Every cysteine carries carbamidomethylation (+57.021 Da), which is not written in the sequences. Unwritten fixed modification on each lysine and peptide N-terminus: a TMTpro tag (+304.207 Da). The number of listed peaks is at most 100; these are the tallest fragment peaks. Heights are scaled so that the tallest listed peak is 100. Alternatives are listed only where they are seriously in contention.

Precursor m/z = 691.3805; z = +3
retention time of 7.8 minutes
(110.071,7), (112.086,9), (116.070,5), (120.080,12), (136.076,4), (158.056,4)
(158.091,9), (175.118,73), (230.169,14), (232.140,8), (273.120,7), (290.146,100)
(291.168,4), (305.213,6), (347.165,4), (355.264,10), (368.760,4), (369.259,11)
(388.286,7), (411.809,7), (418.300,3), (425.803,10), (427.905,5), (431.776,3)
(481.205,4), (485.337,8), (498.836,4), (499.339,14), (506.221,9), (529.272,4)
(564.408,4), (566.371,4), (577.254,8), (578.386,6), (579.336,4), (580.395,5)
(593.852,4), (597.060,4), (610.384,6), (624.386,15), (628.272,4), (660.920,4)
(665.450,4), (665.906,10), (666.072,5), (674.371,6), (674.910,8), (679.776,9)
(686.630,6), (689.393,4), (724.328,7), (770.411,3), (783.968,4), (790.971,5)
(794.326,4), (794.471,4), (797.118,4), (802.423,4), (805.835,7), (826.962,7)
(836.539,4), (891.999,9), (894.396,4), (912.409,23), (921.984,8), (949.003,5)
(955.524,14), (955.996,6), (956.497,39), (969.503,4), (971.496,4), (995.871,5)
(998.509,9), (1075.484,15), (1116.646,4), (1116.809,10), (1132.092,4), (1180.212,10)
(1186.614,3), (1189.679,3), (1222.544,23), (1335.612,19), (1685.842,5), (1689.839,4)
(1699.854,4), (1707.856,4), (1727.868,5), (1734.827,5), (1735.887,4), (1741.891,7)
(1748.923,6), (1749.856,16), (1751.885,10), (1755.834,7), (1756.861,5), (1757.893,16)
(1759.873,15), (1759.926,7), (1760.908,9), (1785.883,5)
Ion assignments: y1 (175.12) | y2 (290.15) | y4 (506.22) | y5 (577.25) | y6 (724.33) | y8 (912.41) | y9 (1075.48) | y10 (1222.54) | y11 (1335.61) | b1(2+) (369.26) | b2(2+) (425.80) | b3(2+) (499.34) | b5(2+) (624.39) | b6(2+) (674.91) | b8(2+) (783.97) | b10(2+) (892.00) | y1-NH3 (158.09) | y2-NH3 (273.12) | y8-H2O (894.40) | b6-H2O(2+) (665.91) | immonium R-NH3 (112.09) | immonium F (120.08) | immonium Y (136.08) | whole tag (305.21)
Proposed peptide: KLFYSTFATDDR (high)
Intensity explained: 46%
Bonds covered: 10 of 11
Protein: Enoyl-CoA hydratase, mitochondrial (ECHS1, P30084)
Protein positions: 261-272
Organism: Homo sapiens
Order not fixed by the main ion series: T9-D10

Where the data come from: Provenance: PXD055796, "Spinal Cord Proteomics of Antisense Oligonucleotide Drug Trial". The sample material stems from Homo sapiens. Conditions of this sample: run type: fraction series; material: spinal cord tissue; extract: high-pH reversed-phase peptide fraction; fraction: 28. The digest was prepared with trypsin. The mass spectrometer used was Orbitrap Astral, with HCD as the fragmentation method.